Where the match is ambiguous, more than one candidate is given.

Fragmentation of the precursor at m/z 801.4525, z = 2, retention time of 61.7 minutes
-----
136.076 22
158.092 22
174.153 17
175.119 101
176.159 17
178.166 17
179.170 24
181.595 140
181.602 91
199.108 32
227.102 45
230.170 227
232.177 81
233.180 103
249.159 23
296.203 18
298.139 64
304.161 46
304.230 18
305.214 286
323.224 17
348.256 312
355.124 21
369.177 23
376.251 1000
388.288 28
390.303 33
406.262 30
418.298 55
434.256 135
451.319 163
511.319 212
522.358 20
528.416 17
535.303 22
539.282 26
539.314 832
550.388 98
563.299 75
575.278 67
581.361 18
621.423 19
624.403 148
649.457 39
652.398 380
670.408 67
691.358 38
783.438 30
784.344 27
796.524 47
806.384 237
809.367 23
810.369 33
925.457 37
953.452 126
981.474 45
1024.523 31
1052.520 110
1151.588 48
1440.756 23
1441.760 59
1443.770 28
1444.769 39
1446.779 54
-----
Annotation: 451.319 -> y1+ | 550.388 -> y2+ | 649.457 -> y3+ | 796.524 -> y4+ | 434.256 -> b1+ | 563.299 -> b2+ | 691.358 -> b3+ | 806.384 -> b4+ | 953.452 -> b5+ | 1052.520 -> b6+ | 1151.588 -> b7+ | 406.262 -> a1+ | 535.303 -> a2+ | 925.457 -> a5+ | 1024.523 -> a6+ | 305.214 -> cleaved tag
Call: [TMTpro]-EEQDFVVK[TMTpro]
Est. probability: 0.99
Mods: a TMTpro tag on the N-terminus and a TMTpro tag on K8; Molecular formula: C60[13C]14H118N12[15N]4O22; Calculated monoisotopic mass: 1600.8958 Da; Precursor mass error: -3.3 ppm; Share of listed intensity explained: 24%; Bond coverage: 7 of 7; From protein: Asialoglycoprotein receptor 2 (Asgr2, P24721); Precursor neutral mass: 1600.890 Da

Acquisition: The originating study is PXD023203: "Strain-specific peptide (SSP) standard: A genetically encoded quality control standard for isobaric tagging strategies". Sample source (organism): Mus musculus. A TMTpro 16-plex reference sample built from liver proteomes of eight genetically divergent mouse strains serves as a standard to measure reporter-ion interference, using peptides carrying strain-specific missense variants. The same mixed standard was injected in triplicate with three acquisition methods (high-resolution MS2, SPS-MS3, real-time-search MS3), each with and without FAIMS ion mobility. Sample details: material: liver; mixed channels: liver from 8 mouse strains (129S1/SvImJ, A/J, C57BL/6J, CAST/EiJ, NOD/ShiLtJ, NZO/HlLtJ, PWK/PhJ, WSB/EiJ). The proteins had been digested by trypsin. Acquisition: HCD on Orbitrap Eclipse.